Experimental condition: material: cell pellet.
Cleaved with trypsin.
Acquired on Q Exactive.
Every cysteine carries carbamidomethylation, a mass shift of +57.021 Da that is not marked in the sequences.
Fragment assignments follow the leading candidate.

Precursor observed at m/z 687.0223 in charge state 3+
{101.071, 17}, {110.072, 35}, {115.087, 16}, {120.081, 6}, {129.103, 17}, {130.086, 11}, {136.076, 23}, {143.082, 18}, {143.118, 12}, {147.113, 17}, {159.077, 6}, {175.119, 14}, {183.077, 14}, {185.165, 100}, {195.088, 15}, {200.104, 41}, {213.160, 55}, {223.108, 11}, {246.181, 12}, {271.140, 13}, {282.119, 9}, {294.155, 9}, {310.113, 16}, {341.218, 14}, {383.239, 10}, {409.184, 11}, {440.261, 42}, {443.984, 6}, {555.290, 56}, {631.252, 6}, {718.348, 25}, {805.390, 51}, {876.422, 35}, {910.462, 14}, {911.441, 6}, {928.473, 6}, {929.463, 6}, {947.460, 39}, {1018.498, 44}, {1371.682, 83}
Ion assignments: 147.113 = y1 +K; 246.181 = y2 +V; 383.239 = y3 +H; 440.261 = y4 +G; 555.290 = y5 +N[+0.9840]; 718.348 = y6 +Y; 805.390 = y7 +S; 876.422 = y8 +A; 947.460 = y9 +A; 1018.498 = y10 +A; 213.160 = b2 +IV; 928.473 = b10; 129.103 = y1-H2O; 130.086 = y1-NH3; 910.462 = b10-H2O; 911.441 = b10-NH3; 185.165 = a2; 115.087 = AA-CO internal; 143.082 = AA internal; 159.077 = SA internal; 195.088 = GH internal; 200.104 = AQ internal; 271.140 = AQA internal; 294.155 = GHV internal; 310.113 = N[+0.9840]GH internal; 409.184 = N[+0.9840]GHV internal; 101.071 = Q immonium; 110.072 = H immonium; 136.076 = Y immonium
Best hit: IVAQAESATGIAAASYN[+0.9840]GHVK 98%
PTMs: deamidation on N17 | Chemical formula: C89H143N25O31 | Calculated mass: 2058.0382 Da | Error: +3.3 ppm | Matched intensity: 81% | Bonds covered: 12 of 20 | Source protein: Glycoside hydrolase family 3 N-terminal domain-containing protein (HMPREF9195_02021, A0AA87NL36) | Order not shown by the fragments: I1-V2, A3-G10